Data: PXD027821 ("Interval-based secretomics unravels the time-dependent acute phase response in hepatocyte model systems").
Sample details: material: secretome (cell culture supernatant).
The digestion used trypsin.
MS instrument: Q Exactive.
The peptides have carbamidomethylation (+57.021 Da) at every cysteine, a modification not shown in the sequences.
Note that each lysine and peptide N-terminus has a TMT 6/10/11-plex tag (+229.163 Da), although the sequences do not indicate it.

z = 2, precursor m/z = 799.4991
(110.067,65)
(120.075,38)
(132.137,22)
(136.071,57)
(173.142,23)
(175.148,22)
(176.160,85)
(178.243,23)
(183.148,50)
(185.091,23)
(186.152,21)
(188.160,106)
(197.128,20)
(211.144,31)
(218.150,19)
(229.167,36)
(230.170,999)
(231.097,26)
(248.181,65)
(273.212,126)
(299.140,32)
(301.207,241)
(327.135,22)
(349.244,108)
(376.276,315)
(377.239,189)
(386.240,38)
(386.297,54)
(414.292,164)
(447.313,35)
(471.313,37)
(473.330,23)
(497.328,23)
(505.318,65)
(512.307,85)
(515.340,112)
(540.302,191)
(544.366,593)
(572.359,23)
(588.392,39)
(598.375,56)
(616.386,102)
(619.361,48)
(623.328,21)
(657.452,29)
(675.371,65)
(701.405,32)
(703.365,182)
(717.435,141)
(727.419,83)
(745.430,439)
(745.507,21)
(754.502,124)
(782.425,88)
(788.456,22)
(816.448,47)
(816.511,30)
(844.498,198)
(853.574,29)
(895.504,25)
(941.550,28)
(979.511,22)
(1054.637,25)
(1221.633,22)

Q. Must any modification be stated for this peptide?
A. None.

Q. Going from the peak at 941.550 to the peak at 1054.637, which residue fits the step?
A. The match is leucine or isoleucine (L/I): gap 113.087, residue mass 113.084.

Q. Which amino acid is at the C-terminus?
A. The residue is lysine (K).

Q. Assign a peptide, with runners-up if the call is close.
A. ALTTEVPIPAK 0.99

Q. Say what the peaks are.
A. 230.17 is tag ion | 544.37 is y3 | 745.43 is b5 | 376.28 is y1 | 301.21 is b1 | 844.50 is b6 | 414.29 is b2 | 717.44 is a5 | 273.21 is a1 | 754.50 is y5 | 515.34 is b3 | 616.39 is b4 | 727.42 is b5-H2O | 598.38 is b4-H2O | 386.30 is a2 | 183.15 is PI-CO internal | 588.39 is a4 | 447.31 is y2 | 211.14 is PI internal | 853.57 is y6 | 657.45 is y4 | 941.55 is b7 | 231.10 is TE internal | 1054.64 is b8 | 497.33 is b3-H2O | 197.13 is VP internal

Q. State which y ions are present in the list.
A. y1, y2, y3, y4, y5 and y6.